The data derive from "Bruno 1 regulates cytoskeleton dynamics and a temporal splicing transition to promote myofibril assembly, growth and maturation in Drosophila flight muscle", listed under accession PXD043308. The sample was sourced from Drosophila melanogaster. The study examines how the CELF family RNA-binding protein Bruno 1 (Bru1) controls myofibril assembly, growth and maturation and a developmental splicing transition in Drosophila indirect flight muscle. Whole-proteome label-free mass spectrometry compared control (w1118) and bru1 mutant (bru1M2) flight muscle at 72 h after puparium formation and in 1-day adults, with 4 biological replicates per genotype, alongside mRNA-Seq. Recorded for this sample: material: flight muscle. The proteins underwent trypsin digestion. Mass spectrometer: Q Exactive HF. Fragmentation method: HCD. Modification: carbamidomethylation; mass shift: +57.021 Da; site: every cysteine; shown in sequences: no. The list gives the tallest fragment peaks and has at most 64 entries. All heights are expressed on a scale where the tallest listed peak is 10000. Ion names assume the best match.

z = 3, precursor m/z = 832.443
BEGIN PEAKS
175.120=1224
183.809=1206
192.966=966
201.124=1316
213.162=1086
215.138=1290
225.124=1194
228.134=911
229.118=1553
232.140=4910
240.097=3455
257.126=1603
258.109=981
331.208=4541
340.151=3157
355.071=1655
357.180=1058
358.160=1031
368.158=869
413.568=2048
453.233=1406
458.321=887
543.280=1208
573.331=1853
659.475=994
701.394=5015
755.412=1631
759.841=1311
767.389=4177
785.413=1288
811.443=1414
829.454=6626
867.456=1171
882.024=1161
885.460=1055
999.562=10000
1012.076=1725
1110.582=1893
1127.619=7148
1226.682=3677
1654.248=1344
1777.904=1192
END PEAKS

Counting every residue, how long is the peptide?
Length: 22 residues.

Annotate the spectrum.
999.562 y9; 1127.619 y10; 829.454 y7; 701.394 y6; 232.140 y2; 331.208 y3; 767.389 b7-H2O; 1226.682 y11; 240.097 internal EQ-H2O; 340.151 b3-H2O; 1110.582 y10-NH3; 573.331 y5; 257.126 internal QQ; 229.118 internal LD; 811.443 y7-H2O; 453.233 b4-H2O; 201.124 internal LS; 215.138 a2; 785.413 b7; 175.120 y1; 225.124 b2-H2O; 1777.904 b16-NH3; 867.456 b8-NH3; 213.162 internal LV; 357.180 internal VEQ; 358.160 b3; 258.109 internal EQ; 228.134 internal NL

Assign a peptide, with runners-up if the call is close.
ELDLSNLVEQQVQGIQQEIVGR
Chance of being right: 0.99
Competing matches: none